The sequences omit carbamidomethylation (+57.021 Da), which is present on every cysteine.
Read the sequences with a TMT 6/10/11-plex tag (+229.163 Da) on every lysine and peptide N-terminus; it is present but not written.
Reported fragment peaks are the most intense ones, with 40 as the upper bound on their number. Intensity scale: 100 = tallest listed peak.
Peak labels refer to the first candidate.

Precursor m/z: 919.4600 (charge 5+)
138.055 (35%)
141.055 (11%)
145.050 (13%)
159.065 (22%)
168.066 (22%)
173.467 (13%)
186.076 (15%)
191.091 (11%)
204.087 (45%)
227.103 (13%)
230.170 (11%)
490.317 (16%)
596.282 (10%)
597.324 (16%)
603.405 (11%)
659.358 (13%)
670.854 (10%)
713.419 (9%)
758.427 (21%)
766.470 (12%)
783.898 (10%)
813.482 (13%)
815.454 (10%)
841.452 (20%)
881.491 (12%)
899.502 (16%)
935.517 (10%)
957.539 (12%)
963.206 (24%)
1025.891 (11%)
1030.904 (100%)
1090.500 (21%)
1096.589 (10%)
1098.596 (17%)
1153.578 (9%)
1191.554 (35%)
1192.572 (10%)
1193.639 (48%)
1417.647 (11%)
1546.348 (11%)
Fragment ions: -
Candidates: unidentified

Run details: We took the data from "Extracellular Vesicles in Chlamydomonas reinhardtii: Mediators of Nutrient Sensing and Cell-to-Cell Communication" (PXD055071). The sample material stems from Chlamydomonas reinhardtii. Experimental condition: material: extracellular vesicles from culture medium. Protein cleavage by trypsin. Acquisition details: instrument Orbitrap Fusion, fragmentation HCD.